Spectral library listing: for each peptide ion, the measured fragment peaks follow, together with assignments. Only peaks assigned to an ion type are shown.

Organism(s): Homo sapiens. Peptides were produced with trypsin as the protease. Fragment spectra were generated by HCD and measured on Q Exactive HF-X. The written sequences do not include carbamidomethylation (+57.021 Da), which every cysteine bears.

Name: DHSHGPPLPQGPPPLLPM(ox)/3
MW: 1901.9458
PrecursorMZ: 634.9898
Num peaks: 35
166.0531 17 y1
199.1077 14 y2-CH4SO
211.1434 1 int. PL
226.1189 2 int. PQ
245.0949 1 y2-H2O
252.1338 2 int. GPP
253.0929 2 b2
263.1058 100 y2
283.1396 2 int. PQG
308.1965 4 int. PPL
316.1308 2 b6^2+
364.6587 2 b7^2+
376.1896 3 y3
380.1950 2 int. PQGP
405.2488 5 int. PPLP
421.2010 3 b8^2+
421.2813 2 int. PPLL
477.1818 1 b4
518.3348 4 int. PPPLL
534.2045 3 b5
562.2659 8 b11^2+
590.3302 2 int. PPLPQG
610.7924 7 b12^2+
650.3167 1 b13-H2O^2+
650.8103 2 b13-NH3^2+
707.8463 6 b14^2+
764.3912 7 b15^2+
813.4050 2 a8
820.9310 3 b16^2+
823.3890 2 b8-H2O
841.3959 15 b8
1066.4991 4 b10
1105.5266 1 b11-H2O
1123.5239 6 b11
1220.5759 2 b12
Probability correct: 0.99

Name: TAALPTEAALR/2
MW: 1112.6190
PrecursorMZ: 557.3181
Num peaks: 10
102.0550 11 imm(E)
145.0969 18 a2
173.0922 32 b2
175.1194 22 y1
226.1154 8 b3-H2O
244.1283 55 b3
379.2190 11 y7^2+
430.2793 9 y4
757.4180 100 y7
941.5511 15 y9
Probability correct: 0.99